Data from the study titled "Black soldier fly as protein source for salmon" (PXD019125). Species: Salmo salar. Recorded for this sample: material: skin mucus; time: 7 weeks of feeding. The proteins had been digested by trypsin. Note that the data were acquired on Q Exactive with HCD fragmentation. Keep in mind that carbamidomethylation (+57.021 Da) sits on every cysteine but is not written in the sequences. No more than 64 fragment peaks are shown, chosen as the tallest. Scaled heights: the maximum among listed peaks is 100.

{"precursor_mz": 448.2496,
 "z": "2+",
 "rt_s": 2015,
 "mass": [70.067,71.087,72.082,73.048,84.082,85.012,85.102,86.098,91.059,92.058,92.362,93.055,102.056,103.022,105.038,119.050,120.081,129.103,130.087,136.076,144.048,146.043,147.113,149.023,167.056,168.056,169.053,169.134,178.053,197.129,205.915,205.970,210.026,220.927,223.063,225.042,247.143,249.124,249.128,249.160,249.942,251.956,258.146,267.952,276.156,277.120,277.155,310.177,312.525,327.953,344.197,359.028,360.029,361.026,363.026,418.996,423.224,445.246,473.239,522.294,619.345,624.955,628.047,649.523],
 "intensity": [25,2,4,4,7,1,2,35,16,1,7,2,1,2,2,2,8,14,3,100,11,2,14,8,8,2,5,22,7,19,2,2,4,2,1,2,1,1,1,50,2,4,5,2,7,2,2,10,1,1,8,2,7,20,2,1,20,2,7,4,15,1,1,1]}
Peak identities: 147.113 = y1 +K, 276.156 = y2 +E, 423.224 = y3 +F, 522.294 = y4 +V, 619.345 = y5 +P, 310.177 = y5²⁺, 277.155 = b2 +YI, 129.103 = y1-H2O, 130.087 = y1-NH3, 258.146 = y2-H2O, 249.160 = a2, 169.134 = int PV-CO, 197.129 = int PV, 247.143 = int VF, 249.124 = int FE-CO, 277.120 = int FE, 344.197 = int PVF, 473.239 = int PVFE, 70.067 = imm. P, 72.082 = imm. V, 84.082 = imm. K-NH3, 86.098 = imm. L/I, 102.056 = imm. E, 120.081 = imm. F, 136.076 = imm. Y
Ranking:
1. YIPVFEK (prob. 98%)
Modified residues: none
Elemental formula: C45H66N8O11
Theoretical neutral mass: 894.4851 Da
Cleavages seen: 5 of 6
Neutral mass: 894.485 Da
Residues the ladder does not order: Y1-I2